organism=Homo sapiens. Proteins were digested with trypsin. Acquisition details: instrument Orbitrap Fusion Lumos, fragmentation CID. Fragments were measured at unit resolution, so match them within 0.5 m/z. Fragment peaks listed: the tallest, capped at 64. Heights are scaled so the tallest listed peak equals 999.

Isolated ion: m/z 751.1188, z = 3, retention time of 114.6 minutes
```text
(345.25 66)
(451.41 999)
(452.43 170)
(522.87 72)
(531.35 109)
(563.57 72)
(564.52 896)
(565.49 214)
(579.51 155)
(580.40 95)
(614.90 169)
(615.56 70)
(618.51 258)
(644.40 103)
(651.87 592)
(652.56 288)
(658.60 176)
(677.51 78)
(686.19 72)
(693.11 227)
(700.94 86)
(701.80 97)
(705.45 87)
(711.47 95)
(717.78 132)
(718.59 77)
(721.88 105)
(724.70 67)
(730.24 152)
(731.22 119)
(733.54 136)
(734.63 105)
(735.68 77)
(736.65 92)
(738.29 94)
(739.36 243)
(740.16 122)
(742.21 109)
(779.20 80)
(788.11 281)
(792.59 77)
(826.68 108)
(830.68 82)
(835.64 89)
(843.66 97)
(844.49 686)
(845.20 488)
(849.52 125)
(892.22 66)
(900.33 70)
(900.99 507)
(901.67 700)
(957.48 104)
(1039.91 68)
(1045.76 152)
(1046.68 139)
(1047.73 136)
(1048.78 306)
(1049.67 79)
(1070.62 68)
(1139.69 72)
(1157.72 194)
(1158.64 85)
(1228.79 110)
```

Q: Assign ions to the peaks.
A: 451.41 -> y1 +K(tmtpro); 564.52 -> y2 +I; 677.51 -> y3 +I; 792.59 -> y4 +D; 849.52 -> y5 +G; 618.51 -> b3 +(tmtpro)-VTI; 1157.72 -> b8; 579.51 -> b8^2; 1228.79 -> b9 +A; 614.90 -> b9^2; 658.60 -> b10^2 +S; 788.11 -> b13^2 +SGD; 844.49 -> b14^2 +I; 900.99 -> b15^2 +I; 1139.69 -> b8-18; 693.11 -> b11-18^2; 779.20 -> b13-18^2; 835.64 -> b14-18^2; 892.22 -> b15-18^2; 452.43 -> y1+i; 565.49 -> y2+i; 1158.64 -> b8+i

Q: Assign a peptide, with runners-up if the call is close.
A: (tmtpro)-VTIPTDLIASSGDIIK(tmtpro) 99%

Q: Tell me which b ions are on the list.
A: b3, b8, b9, b10, b13, b14 and b15.

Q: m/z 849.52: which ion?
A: m/z 849.52 is labelled y5, which refers to the last 5 residues (GDIIK), charge 1+.